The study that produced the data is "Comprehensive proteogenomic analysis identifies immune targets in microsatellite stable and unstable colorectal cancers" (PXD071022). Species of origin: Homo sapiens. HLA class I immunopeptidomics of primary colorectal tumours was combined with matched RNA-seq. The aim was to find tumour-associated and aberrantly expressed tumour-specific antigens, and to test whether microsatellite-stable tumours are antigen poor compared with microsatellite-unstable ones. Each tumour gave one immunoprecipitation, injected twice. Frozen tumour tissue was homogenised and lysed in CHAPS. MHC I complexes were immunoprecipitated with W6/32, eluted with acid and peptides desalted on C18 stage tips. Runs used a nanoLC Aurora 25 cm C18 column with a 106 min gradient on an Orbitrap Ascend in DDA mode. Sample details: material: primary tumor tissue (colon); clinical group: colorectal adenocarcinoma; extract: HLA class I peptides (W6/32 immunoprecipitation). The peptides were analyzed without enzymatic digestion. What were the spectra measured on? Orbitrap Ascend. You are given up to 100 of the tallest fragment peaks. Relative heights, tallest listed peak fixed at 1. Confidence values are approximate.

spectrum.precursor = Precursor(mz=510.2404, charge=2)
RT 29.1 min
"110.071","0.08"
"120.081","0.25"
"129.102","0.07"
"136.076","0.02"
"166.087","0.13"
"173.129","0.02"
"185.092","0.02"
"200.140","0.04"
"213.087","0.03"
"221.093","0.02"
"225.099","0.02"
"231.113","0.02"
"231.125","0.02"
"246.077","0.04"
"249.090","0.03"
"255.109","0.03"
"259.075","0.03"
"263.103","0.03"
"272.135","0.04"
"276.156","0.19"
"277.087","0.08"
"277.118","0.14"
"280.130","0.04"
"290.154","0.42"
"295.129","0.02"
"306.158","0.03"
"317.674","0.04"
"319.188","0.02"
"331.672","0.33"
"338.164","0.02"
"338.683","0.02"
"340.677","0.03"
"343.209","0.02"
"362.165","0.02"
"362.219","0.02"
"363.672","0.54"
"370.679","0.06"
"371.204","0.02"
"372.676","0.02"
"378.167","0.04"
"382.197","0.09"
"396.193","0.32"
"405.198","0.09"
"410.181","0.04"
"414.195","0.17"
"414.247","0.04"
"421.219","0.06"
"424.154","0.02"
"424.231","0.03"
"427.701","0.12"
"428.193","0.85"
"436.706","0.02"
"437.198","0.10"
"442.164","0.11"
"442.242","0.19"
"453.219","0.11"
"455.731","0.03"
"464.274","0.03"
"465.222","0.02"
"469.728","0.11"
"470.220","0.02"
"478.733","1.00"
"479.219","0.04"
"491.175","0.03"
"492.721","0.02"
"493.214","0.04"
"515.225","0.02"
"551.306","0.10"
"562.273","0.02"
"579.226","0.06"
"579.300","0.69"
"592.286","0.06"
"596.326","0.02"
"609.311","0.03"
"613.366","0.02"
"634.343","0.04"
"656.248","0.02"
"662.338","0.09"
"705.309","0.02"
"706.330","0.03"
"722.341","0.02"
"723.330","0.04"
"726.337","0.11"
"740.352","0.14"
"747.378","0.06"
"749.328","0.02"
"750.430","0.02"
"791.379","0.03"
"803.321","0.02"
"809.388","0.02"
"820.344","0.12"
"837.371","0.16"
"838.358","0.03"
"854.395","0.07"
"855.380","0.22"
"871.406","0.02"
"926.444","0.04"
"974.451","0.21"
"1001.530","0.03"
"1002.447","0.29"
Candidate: AKHSANMNF, 0.99
Mods: none; Elemental formula: C43H66N14O13S; Precursor error: +0.8 ppm; Intensity explained: 16%; Bonds covered: 5 of 8; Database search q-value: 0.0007; Observed mass: 1018.466 Da; Stretches of unproven order: A1-K2, H3-S4, A5-N6
Fragment annotation:
120.081 imm. F
837.371 b8-NH3
740.352 b7
166.087 y1
820.344 y7
427.701 b8 2+
110.071 imm. H
854.395 b8
592.286 b6-NH3
579.226 y5-NH3
370.679 b7 2+
280.130 y2
723.330 b7-NH3
200.140 b2
263.103 y2-NH3
609.311 b6
424.231 b4
722.341 b7-H2O
319.188 b3-H2O
362.165 b7-NH3 2+
803.321 y7-NH3
Probably co-isolated: DRVAHM(ox)EF (2+, m/z 510.73): b2 272.135, y2 295.129, b3 371.204, y3 442.164, b4 442.242, b5 579.300, b6 726.337, y6 749.328, b7 855.380